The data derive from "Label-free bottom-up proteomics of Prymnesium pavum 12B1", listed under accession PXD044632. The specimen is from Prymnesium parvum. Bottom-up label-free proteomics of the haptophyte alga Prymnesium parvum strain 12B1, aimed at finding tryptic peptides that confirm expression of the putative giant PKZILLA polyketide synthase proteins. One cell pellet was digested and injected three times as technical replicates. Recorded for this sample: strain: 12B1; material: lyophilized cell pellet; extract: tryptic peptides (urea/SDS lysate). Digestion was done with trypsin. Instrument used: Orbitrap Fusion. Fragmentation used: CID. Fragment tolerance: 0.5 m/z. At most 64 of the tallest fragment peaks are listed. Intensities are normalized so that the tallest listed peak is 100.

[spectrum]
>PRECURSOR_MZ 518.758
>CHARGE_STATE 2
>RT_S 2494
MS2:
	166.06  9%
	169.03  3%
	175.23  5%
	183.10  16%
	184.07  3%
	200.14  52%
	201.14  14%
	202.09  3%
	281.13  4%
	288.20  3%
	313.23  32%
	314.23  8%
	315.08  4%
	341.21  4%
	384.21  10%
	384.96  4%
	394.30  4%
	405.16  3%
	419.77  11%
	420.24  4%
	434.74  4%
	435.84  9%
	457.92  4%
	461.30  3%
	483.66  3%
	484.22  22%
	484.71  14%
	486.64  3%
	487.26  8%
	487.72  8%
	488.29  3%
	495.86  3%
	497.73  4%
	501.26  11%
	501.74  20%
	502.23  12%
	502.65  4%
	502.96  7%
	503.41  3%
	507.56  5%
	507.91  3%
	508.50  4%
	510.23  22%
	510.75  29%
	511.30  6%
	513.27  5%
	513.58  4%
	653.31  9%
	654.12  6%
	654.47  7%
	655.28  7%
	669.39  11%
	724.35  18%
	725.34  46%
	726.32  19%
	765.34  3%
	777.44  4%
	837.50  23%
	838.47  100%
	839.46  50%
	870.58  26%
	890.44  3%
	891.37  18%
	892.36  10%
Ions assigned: 653.31: y5, 724.35: y6, 837.50: y7, 200.14: b2, 313.23: b3, 384.21: b4, 513.27: b5, 890.44: b8, 183.10: b2-NH3
Assignment: AQLAEMM[Oxidation]VK
Certainty: weak
Alternative assignments: AQLAEM[Oxidation]MVK - weak
The doubt is over which residue is modified.
Taxon: Prymnesium parvum